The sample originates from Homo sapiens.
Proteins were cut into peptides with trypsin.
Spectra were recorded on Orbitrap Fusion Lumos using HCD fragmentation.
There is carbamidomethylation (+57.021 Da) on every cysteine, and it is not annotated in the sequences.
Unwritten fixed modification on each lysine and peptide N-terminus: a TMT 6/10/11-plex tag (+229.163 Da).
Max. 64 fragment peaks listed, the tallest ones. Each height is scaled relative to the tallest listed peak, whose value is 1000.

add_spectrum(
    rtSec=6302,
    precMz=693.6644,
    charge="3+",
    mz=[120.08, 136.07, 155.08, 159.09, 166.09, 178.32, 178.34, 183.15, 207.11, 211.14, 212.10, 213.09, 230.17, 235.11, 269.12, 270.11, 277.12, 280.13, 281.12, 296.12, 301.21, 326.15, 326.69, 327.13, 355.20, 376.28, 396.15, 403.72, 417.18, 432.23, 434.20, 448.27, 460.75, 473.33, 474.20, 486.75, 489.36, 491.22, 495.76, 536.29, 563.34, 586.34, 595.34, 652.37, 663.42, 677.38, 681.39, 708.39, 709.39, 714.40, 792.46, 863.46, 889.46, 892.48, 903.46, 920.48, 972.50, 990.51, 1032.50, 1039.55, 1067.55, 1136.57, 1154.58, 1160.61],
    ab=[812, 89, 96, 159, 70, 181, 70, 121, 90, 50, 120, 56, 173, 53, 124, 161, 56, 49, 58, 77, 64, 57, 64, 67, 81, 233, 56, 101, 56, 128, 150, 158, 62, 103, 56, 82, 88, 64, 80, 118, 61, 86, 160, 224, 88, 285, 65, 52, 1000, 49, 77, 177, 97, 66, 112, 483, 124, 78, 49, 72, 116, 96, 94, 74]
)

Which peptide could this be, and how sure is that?
1. AFFGGPGGFSFEASGPGNF (confidence 99%)

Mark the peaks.
120.08  imm(F)
155.08  GP internal
166.09  y1
207.11  FS-CO internal
212.10  GGP internal
230.17  intact tag
235.11  FS internal
269.12  PGN internal
277.12  FE internal
280.13  y2
301.21  b1
326.15  GPGN internal
417.18  y4-NH3
434.20  y4
448.27  b2
474.20  y5-NH3
491.22  y5
595.34  b3
652.37  b4
681.39  a5
709.39  b5
863.46  b7
892.48  a8
920.48  b8
1039.55  a9
1067.55  b9
1136.57  b10-H2O
1154.58  b10

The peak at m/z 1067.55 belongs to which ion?
m/z 1067.55 corresponds to b9, i.e. the first 9 residues (AFFGGPGGF), charge 1+.

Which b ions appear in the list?
b1, b2, b3, b4, b5, b7, b8, b9 and b10.